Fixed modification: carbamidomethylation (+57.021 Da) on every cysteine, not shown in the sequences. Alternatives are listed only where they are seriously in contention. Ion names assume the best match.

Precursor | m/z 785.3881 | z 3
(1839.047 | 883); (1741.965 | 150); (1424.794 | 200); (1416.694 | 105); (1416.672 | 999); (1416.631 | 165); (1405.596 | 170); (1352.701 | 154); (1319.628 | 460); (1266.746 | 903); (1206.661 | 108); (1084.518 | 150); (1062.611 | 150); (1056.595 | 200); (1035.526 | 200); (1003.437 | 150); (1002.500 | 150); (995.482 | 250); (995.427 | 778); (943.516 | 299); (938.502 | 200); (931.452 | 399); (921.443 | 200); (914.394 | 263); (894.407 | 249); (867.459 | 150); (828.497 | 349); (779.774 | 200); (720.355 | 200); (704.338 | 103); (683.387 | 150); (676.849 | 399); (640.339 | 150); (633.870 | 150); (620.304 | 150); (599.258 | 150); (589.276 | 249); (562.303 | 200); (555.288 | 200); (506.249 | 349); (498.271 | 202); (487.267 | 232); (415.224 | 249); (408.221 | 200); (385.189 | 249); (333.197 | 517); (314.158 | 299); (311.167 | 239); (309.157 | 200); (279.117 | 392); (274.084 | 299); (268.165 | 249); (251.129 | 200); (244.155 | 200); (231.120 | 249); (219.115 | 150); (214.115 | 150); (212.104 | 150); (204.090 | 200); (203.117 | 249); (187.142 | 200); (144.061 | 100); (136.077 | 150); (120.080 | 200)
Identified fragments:
| m/z | ion |
|---|---|
| 333.197 | y2+ |
| 894.407 | y7+ |
| 1319.628 | y11+ |
| 1416.672 | y12+ |
| 279.117 | b2+ |
| 506.249 | b4+ |
| 867.459 | b7+ |
| 1035.526 | b9+ |
| 931.452 | y8-CH4SO+ |
| 589.276 | b5-H2O+ |
| 921.443 | b8-NH3+ |
| 309.157 | int PPN |
| 120.080 | immonium F |
Candidate: FMVQTIFAPPNITDM(+15.99)EAVWK
Confidence: 90%
Could also be: -
Explained intensity: 27%
Backbone bonds with an ion: 7 of 19
Order taken from the database: F1-M2, V3-Q4, T5-F7, P10-T13, D14-V18, W19-K20

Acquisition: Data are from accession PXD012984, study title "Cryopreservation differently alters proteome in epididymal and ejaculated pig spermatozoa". The sample was sourced from Sus scrofa domesticus. Proteins were proteolysed with trypsin. These spectra were measured on TripleTOF 5600.